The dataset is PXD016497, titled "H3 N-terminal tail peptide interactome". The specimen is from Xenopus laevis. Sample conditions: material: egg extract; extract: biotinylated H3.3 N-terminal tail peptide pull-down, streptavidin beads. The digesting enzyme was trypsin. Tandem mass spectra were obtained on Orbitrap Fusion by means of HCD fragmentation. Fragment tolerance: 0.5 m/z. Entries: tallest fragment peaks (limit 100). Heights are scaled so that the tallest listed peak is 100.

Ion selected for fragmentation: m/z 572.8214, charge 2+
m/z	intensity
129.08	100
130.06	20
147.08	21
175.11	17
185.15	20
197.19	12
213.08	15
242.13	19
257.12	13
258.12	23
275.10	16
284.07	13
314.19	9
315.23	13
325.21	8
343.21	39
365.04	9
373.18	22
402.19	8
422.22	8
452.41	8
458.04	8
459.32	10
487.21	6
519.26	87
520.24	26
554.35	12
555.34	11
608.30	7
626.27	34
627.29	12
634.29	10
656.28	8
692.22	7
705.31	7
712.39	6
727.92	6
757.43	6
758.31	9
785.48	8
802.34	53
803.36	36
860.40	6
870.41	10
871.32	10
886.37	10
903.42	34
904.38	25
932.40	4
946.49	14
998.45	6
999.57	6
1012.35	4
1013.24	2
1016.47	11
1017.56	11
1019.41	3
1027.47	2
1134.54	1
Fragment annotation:
129.08  y1-H2O
147.08  y1
242.13  b2
257.12  y2-H2O
258.12  y2-NH3
275.10  y2
315.23  a3
325.21  b3-H2O
343.21  b3
402.19  y7++
452.41  y8++
519.26  y4
520.24  y4 isotope
608.30  b6-H2O
626.27  b6
627.29  b6 isotope
634.29  y5
785.48  y7-NH3
802.34  y7
870.41  b8
886.37  y8-NH3
903.42  y8
904.38  y8 isotope
999.57  y9-NH3
1016.47  y9
Putative IDs:
* KLTPADPFQK (high)
Modified residues: none | Monoisotopic mass: 1143.6288 Da | Matched intensity: 64% | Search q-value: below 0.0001